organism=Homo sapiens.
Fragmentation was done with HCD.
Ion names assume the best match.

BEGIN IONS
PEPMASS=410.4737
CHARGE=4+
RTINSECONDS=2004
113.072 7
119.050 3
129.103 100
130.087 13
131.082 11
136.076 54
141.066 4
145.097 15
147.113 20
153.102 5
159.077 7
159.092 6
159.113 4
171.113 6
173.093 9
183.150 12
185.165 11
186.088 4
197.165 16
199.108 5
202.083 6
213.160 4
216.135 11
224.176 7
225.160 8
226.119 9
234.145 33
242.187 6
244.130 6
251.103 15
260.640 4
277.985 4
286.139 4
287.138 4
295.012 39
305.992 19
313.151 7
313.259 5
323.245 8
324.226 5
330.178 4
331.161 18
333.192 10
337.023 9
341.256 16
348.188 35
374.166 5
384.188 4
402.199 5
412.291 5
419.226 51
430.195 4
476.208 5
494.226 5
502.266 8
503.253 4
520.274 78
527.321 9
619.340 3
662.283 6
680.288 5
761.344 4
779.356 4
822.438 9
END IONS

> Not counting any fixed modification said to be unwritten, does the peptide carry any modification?
No.

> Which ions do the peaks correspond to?
mz,ion
129.103,y1-H2O
130.087,y1-NH3
136.076,imm. Y
145.097,int. TA-CO
147.113,y1
171.113,int. VA
173.093,int. TA
185.165,int. IV-CO
186.088,int. AN
202.083,int. NS
213.160,int. IV
216.135,y2-H2O
224.176,b2-H2O
225.160,b2-NH3
234.145,y2
242.187,b2
244.130,int. DK
251.103,int. YS
260.640,y5 2+
286.139,int. VAD
287.138,int. TAN
313.259,a3
323.245,b3-H2O
324.226,b3-NH3
330.178,y3-H2O
331.161,y3-NH3
341.256,b3
348.188,y3
374.166,int. TANS
402.199,y4-NH3
412.291,b4
419.226,y4
430.195,int. ADKD
494.226,int. KDYS
502.266,y5-H2O
520.274,y5
527.321,b5
619.340,y6

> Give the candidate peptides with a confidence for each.
KIVADKDYSVTANSK (0.99)

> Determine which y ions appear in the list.
y1, y2, y3, y4, y5 and y6.

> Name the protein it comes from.
L-lactate dehydrogenase B chain (LDHB, P07195), residues 77 to 91.